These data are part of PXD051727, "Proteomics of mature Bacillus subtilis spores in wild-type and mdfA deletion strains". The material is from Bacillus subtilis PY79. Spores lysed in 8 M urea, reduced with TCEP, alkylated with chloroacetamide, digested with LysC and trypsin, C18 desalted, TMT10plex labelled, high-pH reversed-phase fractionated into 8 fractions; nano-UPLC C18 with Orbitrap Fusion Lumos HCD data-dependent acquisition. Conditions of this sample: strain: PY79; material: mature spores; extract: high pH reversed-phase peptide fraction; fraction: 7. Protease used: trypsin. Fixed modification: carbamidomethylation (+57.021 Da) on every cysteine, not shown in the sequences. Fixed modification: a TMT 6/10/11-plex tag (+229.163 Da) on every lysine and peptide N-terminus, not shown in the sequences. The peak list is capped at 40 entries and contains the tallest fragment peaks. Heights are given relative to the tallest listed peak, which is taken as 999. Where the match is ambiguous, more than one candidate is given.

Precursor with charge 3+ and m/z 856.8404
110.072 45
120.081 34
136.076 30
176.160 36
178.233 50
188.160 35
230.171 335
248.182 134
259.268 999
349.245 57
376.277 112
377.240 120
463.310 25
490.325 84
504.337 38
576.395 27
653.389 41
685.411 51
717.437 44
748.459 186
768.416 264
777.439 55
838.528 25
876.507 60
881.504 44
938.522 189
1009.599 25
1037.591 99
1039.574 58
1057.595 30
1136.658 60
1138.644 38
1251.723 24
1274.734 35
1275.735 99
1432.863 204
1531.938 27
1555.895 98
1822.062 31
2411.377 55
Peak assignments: [(376.277, "y1"), (504.337, "y2"), (748.459, "y4"), (1432.863, "y8"), (1531.938, "y9"), (377.240, "b1"), (490.325, "b2"), (653.389, "b3"), (768.416, "b4"), (881.504, "b5"), (938.522, "b6"), (1037.591, "b7"), (1136.658, "b8"), (349.245, "a1"), (1009.599, "a7"), (685.411, "internal PTKE"), (120.081, "immonium F"), (136.076, "immonium Y"), (230.171, "cleaved tag")]
Ranked matches:
#1 FLYDIGVVPTKEPFQK: 99%
Share of listed intensity explained: 50%
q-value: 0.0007
Source protein: Leucine--tRNA ligase (leuS, P36430)
Protein's organism: Bacillus subtilis
Residues whose order the peaks leave open: P9-E12, P13-F14